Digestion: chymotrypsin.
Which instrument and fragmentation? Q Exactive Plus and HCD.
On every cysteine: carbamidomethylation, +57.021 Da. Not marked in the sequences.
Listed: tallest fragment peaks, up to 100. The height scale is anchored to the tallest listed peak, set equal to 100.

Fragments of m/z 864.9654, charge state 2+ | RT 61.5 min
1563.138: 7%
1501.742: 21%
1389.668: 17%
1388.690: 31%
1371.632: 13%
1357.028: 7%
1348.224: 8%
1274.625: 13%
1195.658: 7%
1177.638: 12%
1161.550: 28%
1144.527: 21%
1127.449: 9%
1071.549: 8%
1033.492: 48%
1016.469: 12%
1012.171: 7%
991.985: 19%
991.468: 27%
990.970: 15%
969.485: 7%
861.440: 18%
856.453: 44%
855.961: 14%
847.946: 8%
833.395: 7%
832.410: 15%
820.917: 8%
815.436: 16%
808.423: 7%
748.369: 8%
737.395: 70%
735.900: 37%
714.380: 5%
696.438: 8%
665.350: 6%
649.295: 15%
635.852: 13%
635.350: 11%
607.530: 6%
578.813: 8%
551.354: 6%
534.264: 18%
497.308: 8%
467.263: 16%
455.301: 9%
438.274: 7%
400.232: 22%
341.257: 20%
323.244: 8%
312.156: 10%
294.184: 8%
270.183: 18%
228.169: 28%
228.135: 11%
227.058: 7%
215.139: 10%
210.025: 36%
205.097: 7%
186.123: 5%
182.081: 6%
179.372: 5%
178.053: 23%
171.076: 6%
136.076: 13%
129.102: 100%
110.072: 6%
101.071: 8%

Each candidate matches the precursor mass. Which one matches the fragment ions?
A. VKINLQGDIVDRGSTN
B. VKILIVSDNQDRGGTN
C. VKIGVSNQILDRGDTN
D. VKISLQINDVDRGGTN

A fits best. Per candidate, the matched b and y ions number 15 for A, 5 for B, 5 for C and 5 for D.

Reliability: 99%
Annotated peaks:
101.071  Imm-Q
228.169  b2
323.244  b3-H2O
341.257  b3
438.274  b4-NH3
455.301  b4
534.264  y5
551.354  b5-NH3
649.295  y6
696.438  b6
748.369  y7
815.436  y15²⁺
855.961  parent-H2O²⁺
856.453  parent-NH3²⁺
861.440  y8
1016.469  y10-NH3
1033.492  y10
1144.527  y11-NH3
1161.550  y11
1177.638  b11-H2O
1195.658  b11
1274.625  y12
1371.632  y13-NH3
1388.690  y13
1501.742  y14